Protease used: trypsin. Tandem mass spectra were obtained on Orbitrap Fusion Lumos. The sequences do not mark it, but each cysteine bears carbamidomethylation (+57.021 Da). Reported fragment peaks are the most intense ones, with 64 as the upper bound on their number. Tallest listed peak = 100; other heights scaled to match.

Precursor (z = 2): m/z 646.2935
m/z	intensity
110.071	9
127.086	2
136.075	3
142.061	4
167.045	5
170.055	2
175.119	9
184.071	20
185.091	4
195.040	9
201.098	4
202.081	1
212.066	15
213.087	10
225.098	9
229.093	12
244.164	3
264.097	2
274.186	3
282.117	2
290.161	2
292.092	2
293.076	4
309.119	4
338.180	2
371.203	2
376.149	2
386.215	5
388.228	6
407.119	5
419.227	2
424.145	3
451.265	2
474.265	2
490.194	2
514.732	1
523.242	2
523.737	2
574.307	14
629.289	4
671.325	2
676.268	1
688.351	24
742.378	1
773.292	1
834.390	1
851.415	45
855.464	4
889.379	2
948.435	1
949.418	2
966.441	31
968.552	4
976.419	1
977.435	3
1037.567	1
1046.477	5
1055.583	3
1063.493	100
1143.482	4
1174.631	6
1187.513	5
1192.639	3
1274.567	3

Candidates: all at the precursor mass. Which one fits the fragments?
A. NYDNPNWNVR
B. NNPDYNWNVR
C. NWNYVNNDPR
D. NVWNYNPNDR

Choice B, NNPDYNWNVR. In terms of matched b and y ions, the counts are 5 for A, 9 for B, 1 for C and 1 for D.

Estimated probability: 99%
Fragment matches:
- imm Y, 136.075
- y1, 175.119
- PD-CO internal, 185.091
- a2, 201.098
- b2-NH3, 212.066
- PD internal, 213.087
- b2, 229.093
- y2, 274.186
- b3-NH3, 309.119
- y3-NH3, 371.203
- PDY internal, 376.149
- y3, 388.228
- b4-NH3, 424.145
- NPDY internal, 490.194
- y8-H2O++, 523.242
- y8-NH3++, 523.737
- y4, 574.307
- y5-NH3, 671.325
- PDYNW internal, 676.268
- y5, 688.351
- y6-NH3, 834.390
- y6, 851.415
- y7-H2O, 948.435
- y7-NH3, 949.418
- y7, 966.441
- y8, 1063.493